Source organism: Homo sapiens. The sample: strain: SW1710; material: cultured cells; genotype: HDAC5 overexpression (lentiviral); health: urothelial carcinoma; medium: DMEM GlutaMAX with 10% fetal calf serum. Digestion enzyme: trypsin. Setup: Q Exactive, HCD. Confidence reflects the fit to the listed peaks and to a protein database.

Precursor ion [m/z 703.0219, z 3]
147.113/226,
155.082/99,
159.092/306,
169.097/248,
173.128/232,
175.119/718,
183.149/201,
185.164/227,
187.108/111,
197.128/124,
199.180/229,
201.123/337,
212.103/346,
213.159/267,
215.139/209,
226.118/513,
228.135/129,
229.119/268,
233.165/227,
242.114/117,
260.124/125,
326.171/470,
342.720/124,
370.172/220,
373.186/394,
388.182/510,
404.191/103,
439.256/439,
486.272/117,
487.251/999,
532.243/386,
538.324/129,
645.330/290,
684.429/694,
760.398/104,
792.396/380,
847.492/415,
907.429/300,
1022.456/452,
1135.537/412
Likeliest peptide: [+57.0215]-TTQVPQFILDDFIQNDR
Confidence: likely
Measured neutral mass: 2106.044 Da
Peaks accounted for: y_1 at 175.12 | int. VP at 197.13 | int. LD-CO at 201.12 | int. PQ at 226.12 | int. QV at 228.14 | int. LD at 229.12 | b_2-H2O at 242.11 | b_2 at 260.12 | b_3-H2O at 370.17 | int. PQF at 373.19 | b_3 at 388.18 | y_3 at 404.19 | int. PQFI at 486.27 | b_4 at 487.25 | y_4 at 532.24 | y_5 at 645.33 | y_6 at 792.40 | y_7 at 907.43 | y_8 at 1022.46 | y_9 at 1135.54